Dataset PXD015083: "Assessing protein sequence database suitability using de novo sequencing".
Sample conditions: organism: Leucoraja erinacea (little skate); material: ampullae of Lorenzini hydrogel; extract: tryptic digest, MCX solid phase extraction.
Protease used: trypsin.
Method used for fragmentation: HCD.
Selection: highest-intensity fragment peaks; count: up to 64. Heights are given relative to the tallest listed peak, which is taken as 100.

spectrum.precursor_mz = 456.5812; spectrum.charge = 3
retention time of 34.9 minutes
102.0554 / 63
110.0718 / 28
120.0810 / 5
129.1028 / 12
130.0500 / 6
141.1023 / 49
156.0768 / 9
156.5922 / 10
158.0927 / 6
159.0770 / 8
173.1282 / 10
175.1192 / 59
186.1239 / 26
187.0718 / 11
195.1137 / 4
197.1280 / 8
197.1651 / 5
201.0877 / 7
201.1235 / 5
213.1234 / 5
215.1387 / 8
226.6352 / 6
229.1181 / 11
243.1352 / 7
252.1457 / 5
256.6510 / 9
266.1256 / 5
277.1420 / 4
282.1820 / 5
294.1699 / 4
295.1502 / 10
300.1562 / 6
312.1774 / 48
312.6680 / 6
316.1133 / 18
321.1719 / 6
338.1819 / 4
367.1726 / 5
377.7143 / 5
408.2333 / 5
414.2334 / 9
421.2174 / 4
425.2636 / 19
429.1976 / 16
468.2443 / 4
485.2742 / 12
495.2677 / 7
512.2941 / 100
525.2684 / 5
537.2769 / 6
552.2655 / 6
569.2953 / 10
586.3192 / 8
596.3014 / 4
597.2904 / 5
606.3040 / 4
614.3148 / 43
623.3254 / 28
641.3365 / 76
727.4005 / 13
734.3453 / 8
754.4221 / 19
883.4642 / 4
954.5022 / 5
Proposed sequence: [Carbamidomethyl]-KLDAEIESIHR, high
Explained intensity: 86%; Backbone bonds with an ion: 9 of 10
Matched peaks: 102.0554 = Imm-E, 110.0718 = Imm-H, 141.1023 = b2-H2O++, 156.5922 = y2++, 158.0927 = y1-NH3, 159.0770 = int(DA-CO), 173.1282 = int(SI-CO), 175.1192 = y1, 186.1239 = b1, 187.0718 = int(DA), 201.0877 = int(AE), 201.1235 = int(SI), 215.1387 = int(EI-CO), 229.1181 = int(LD), 243.1352 = int(EI), 256.6510 = y4++, 282.1820 = b2-NH3, 294.1699 = y2-H2O, 295.1502 = y2-NH3, 300.1562 = int(LDA), 312.1774 = y2, 316.1133 = int(DAE), 321.1719 = y5++, 338.1819 = int(SIH), 377.7143 = y6++, 408.2333 = y3-NH3, 414.2334 = b3, 425.2636 = y3, 429.1976 = int(LDAE), 468.2443 = b4-NH3, 485.2742 = b4, 495.2677 = y4-NH3, 512.2941 = y4, 586.3192 = a5, 596.3014 = b5-H2O, 597.2904 = b5-NH3, 614.3148 = b5, 623.3254 = y5-H2O, 641.3365 = y5, 727.4005 = b6, 754.4221 = y6, 883.4642 = y7, 954.5022 = y8